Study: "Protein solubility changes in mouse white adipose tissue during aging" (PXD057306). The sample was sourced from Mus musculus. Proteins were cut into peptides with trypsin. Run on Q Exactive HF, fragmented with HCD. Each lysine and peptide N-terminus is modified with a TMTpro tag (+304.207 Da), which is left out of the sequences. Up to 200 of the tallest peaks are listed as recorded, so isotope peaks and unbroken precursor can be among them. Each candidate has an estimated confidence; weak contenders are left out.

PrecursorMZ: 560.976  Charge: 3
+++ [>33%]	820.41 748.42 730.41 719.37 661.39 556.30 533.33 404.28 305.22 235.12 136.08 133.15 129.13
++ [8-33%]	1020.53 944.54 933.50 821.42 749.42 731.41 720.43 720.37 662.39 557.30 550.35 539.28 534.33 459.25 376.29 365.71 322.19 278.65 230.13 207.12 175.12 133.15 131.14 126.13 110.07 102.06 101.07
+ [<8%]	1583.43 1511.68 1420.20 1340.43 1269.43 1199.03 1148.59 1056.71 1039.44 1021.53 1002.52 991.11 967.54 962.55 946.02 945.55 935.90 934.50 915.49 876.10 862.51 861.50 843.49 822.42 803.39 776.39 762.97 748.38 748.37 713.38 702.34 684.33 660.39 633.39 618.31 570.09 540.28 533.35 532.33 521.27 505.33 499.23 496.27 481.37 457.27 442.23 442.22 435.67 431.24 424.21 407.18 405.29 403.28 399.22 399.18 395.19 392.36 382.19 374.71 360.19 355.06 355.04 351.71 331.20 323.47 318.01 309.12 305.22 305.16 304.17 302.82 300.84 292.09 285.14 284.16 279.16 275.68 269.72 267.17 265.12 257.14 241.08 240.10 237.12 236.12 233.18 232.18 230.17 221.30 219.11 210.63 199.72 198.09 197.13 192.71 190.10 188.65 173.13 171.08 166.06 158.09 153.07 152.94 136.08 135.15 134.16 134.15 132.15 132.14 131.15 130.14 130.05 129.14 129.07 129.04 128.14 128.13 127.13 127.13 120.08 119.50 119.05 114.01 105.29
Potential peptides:
1. VEQSLTYPHFR | 99%
Calculated mass: 1679.8956 Da; Share of listed intensity explained: 85%; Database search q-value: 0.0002; Protein: Alpha-1-antitrypsin 1-6 (Serpina1f, Q9DCQ7); Protein's organism: Mus musculus; Stretches of unproven order: none
Fragment ions: 175.12 -> y1 | 322.19 -> y2 | 459.25 -> y3 | 230.13 -> y3^2 | 556.30 -> y4 | 278.65 -> y4^2 | 719.37 -> y5 | 360.19 -> y5^2 | 820.41 -> y6 | 933.50 -> y7 | 1020.53 -> y8 | 1148.59 -> y9 | 404.28 -> b1 | 533.33 -> b2 | 661.39 -> b3 | 748.42 -> b4 | 861.50 -> b5 | 962.55 -> b6 | 158.09 -> y1-NH3 | 305.16 -> y2-NH3 | 442.22 -> y3-NH3 | 539.28 -> y4-NH3 | 702.34 -> y5-NH3 | 803.39 -> y6-NH3 | 915.49 -> y7-H2O | 1002.52 -> y8-H2O | 730.41 -> b4-H2O | 843.49 -> b5-H2O | 944.54 -> b6-H2O | 376.29 -> a1 | 505.33 -> a2 | 633.39 -> a3 | 720.43 -> a4 | 207.12 -> internal PH-CO | 235.12 -> internal PH | 237.12 -> internal TY-CO | 257.14 -> internal HF-CO | 265.12 -> internal TY | 285.14 -> internal HF | 382.19 -> internal PHF | 499.23 -> internal TYPH | 101.07 -> Q immonium | 102.06 -> E immonium | 110.07 -> H immonium | 120.08 -> F immonium | 136.08 -> Y immonium | 305.22 -> tag ion | 126.13 -> reporter ion | 127.13 -> reporter ion | 127.13 -> reporter ion | 128.13 -> reporter ion | 128.14 -> reporter ion | 129.13 -> reporter ion | 129.14 -> reporter ion | 130.14 -> reporter ion | 131.14 -> reporter ion | 131.15 -> reporter ion | 132.14 -> reporter ion | 132.15 -> reporter ion | 133.15 -> reporter ion | 133.15 -> reporter ion | 134.15 -> reporter ion | 134.16 -> reporter ion | 135.15 -> reporter ion | 236.12 -> internal PH isotope | 279.16 -> y4^2 isotope | 405.29 -> b1 isotope | 534.33 -> b2 isotope | 540.28 -> y4-NH3 isotope | 557.30 -> y4 isotope | 662.39 -> b3 isotope | 720.37 -> y5 isotope | 731.41 -> b4-H2O isotope | 749.42 -> b4 isotope | 821.42 -> y6 isotope | 822.42 -> y6 2nd isotope | 862.51 -> b5 isotope | 934.50 -> y7 isotope | 945.55 -> b6-H2O isotope | 1021.53 -> y8 isotope